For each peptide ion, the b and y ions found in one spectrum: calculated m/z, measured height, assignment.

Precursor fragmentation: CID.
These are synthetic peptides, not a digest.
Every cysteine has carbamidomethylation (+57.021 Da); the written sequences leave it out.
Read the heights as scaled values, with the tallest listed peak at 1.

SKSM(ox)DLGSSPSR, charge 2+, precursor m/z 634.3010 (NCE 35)
216.134,0.23 b2
262.151,0.05 y2
303.166,0.07 b3
352.190,0.03 y7^2
359.204,0.29 y3
368.171,0.03 b7^2
409.704,0.02 y8^2
411.687,0.04 b8^2
446.236,0.25 y4
450.202,0.04 b4
455.203,0.04 b9^2
483.221,0.10 y9^2
503.729,0.16 b10^2
526.737,0.08 y10^2
533.268,0.28 y5
547.245,0.15 b11^2
565.229,0.51 b5
590.289,1.00 y6
678.313,0.20 b6
703.373,0.80 y7
735.334,0.11 b7
818.400,0.30 y8
822.366,0.08 b8
909.398,0.12 b9
965.436,0.18 y9
1006.451,0.22 b10
1052.468,0.90 y10
1093.483,0.16 b11

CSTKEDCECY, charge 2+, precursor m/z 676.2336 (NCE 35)
248.070,0.03 b2
303.631,0.01 b5^2
342.112,0.19 y2
349.118,0.03 b3
361.145,0.01 b6^2
441.160,0.01 b7^2
471.154,0.04 y3
477.213,0.03 b4
505.681,0.07 b8^2
552.702,0.01 y8^2
585.697,1.00 b9^2
596.218,0.01 y9^2
606.255,0.06 b5
631.185,0.11 y4
721.282,0.14 b6
746.212,0.04 y5
875.255,0.04 y6
881.313,0.13 b7
1003.350,0.04 y7
1010.355,0.41 b8
1104.397,0.07 y8
1170.386,0.04 b9
1191.429,0.01 y9

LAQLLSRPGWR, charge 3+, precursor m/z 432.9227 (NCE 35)
175.119,0.01 y1
185.128,0.10 b2
258.140,0.01 y4^2
313.187,0.06 b3
336.190,0.04 y5^2
361.198,0.01 y2
379.706,0.16 y6^2
391.748,0.14 b7^2
418.220,0.03 y3
426.271,0.05 b4
436.248,0.01 y7^2
440.274,0.01 b8^2
468.785,0.01 b9^2
492.791,0.36 y8^2
515.273,0.12 y4
539.355,0.04 b5
556.820,1.00 y9^2
561.825,0.01 b10^2
592.338,0.13 y10^2
626.387,0.01 b6
671.374,0.01 y5
758.406,0.01 y6
782.488,0.01 b7

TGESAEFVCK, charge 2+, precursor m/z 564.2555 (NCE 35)
159.076,0.01 b2
288.119,0.24 b3
307.143,0.39 y2
375.151,0.12 b4
377.184,0.01 y6^2
406.212,0.24 y3
420.700,0.01 y7^2
446.188,0.13 b5
485.221,0.11 y8^2
513.732,0.07 y9^2
553.280,0.52 y4
575.231,0.06 b6
682.323,0.66 y5
722.299,0.09 b7
753.360,0.45 y6
821.368,0.21 b8
840.392,1.00 y7
969.435,0.21 y8
981.398,0.16 b9
1026.456,0.06 y9

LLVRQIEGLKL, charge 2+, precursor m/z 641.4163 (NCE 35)
227.175,0.03 b2
260.197,0.12 y2
280.176,0.01 y5^2
326.244,0.01 b3
362.247,0.01 b6^2
373.281,0.01 y3
430.302,0.11 y4
455.279,0.03 b8^2
482.345,0.07 b4
511.821,0.04 b9^2
528.332,0.40 y9^2
559.345,0.06 y5
584.874,0.52 y10^2
672.429,0.02 y6
723.488,0.11 b6
800.488,0.02 y7
852.530,0.33 b7
909.552,0.15 b8
956.589,0.02 y8
1022.636,1.00 b9
1055.657,0.05 y9
1150.731,0.02 b10
1168.741,0.01 y10

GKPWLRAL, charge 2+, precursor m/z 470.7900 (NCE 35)
132.102,0.01 y1
186.124,0.18 b2
203.139,0.01 y2
235.132,0.01 b4^2
283.176,0.01 b3
291.674,0.01 b5^2
359.240,0.03 y3
369.724,0.02 b6^2
378.232,1.00 y6^2
405.243,0.05 b7^2
442.279,0.02 y7^2
472.324,0.01 y4
582.340,0.01 b5
658.404,0.06 y5
738.441,0.01 b6
755.456,0.74 y6
809.478,0.01 b7
883.551,0.01 y7

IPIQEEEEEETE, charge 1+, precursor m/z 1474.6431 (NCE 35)
452.287,0.02 b4
507.193,0.01 y4
581.329,0.09 b5
636.236,0.01 y5
710.372,0.16 b6
765.279,0.01 y6
839.415,0.27 b7
894.321,0.01 y7
968.457,0.40 b8
1023.364,0.02 y8
1097.500,0.61 b9
1151.422,0.06 y9
1226.542,1.00 b10
1264.506,0.02 y10
1327.590,0.31 b11
1361.559,0.05 y11

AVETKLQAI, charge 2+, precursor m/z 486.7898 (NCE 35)
171.113,0.29 b2
203.139,0.16 y2
265.153,0.01 b5^2
300.155,0.09 b3
331.198,0.04 y3
337.216,0.01 y6^2
385.724,0.02 b7^2
401.203,0.08 b4
401.737,0.21 y7^2
421.243,0.31 b8^2
444.282,0.09 y4
451.271,0.05 y8^2
529.298,0.07 b5
572.377,0.10 y5
642.382,0.06 b6
673.424,0.32 y6
770.441,0.29 b7
802.467,1.00 y7
841.478,0.22 b8
901.535,0.01 y8

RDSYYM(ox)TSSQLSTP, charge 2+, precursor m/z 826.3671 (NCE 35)
272.135,0.01 b2
304.150,0.01 y3
359.167,0.01 b3
417.234,0.01 y4
522.231,0.02 b4
545.293,0.01 y5
618.253,0.02 b10^2
632.325,0.01 y6
674.796,0.15 b11^2
685.294,0.03 b5
719.357,0.02 y7
768.835,1.00 b13^2
832.329,0.01 b6
933.377,0.02 b7
967.440,0.02 y9
1020.409,0.07 b8
1107.441,0.02 b9
1130.503,0.01 y10
1235.500,0.06 b10
1293.567,0.01 y11
1348.584,0.12 b11
1435.616,0.05 b12
1536.663,0.04 b13

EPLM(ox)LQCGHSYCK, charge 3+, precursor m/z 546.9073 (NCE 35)
227.103,0.01 b2
307.143,0.01 y2
340.187,0.01 b3
347.652,0.01 y5^2
376.163,0.05 y6^2
456.179,0.24 y7^2
470.207,0.06 y3
487.222,0.01 b4
520.208,1.00 y8^2
541.742,0.01 b9^2
557.239,0.01 y4
576.750,0.34 y9^2
585.258,0.01 b10^2
600.306,0.01 b5
650.268,0.27 y10^2
666.789,0.01 b11^2
694.298,0.01 y5
706.810,0.08 y11^2
728.365,0.01 b6
746.805,0.01 b12^2
751.319,0.01 y6
888.395,0.01 b7
911.350,0.01 y7
945.417,0.01 b8
1039.408,0.01 y8
1082.476,0.01 b9
1152.492,0.01 y9

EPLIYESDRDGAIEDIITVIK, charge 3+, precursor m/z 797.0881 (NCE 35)
227.103,0.01 b2
260.197,0.04 y2
287.202,0.01 y5^2
340.187,0.02 b3
359.265,0.05 y3
401.258,0.01 y7^2
453.271,0.04 b4
460.313,0.22 y4
465.779,0.02 y8^2
522.321,0.18 y9^2
552.272,0.01 b9^2
573.397,0.22 y5
586.350,0.01 y11^2
609.786,0.02 b10^2
616.334,0.02 b5
638.296,0.01 b11^2
673.815,0.08 b12^2
686.481,0.14 y6
721.914,0.22 y13^2
730.357,0.09 b13^2
745.377,0.05 b6
779.428,0.21 y14^2
801.508,0.10 y7
822.944,0.25 y15^2
832.409,0.01 b7
852.392,0.05 b15^2
887.465,1.00 y16^2
908.934,0.05 b16^2
930.551,0.82 y8
947.436,0.01 b8
1016.000,0.01 b18^2
1043.635,0.30 y9
1065.534,0.03 b19^2
1082.081,0.13 y19^2
1103.537,0.01 b9
1114.672,0.07 y10
1122.076,0.04 b20^2
1130.607,0.01 y20^2
1171.693,0.02 y11
1218.564,0.01 b10
1275.585,0.01 b11
1286.720,0.01 y12
1346.622,0.02 b12
1442.821,0.05 y13
1459.706,0.01 b13
1588.749,0.01 b14

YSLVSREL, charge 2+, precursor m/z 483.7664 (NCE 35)
251.103,0.25 b2
261.145,0.02 y2
302.177,0.01 y5^2
353.698,0.01 b6^2
358.719,0.12 y6^2
364.187,0.13 b3
402.235,0.01 y7^2
417.246,0.12 y3
418.219,0.20 b7^2
463.255,0.29 b4
504.278,1.00 y4
550.287,0.02 b5
603.346,0.69 y5
706.388,0.09 b6
716.430,0.69 y6
803.462,0.11 y7
835.431,0.09 b7

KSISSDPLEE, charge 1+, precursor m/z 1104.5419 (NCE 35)
329.218,0.01 b3
390.187,0.01 y3
416.250,0.01 b4
487.240,0.16 y4
503.282,0.02 b5
602.267,0.02 y5
618.309,1.00 b6
689.299,0.01 y6
715.362,0.01 b7
776.331,0.04 y7
828.446,0.13 b8
889.415,0.05 y8
957.489,0.49 b9
976.447,0.06 y9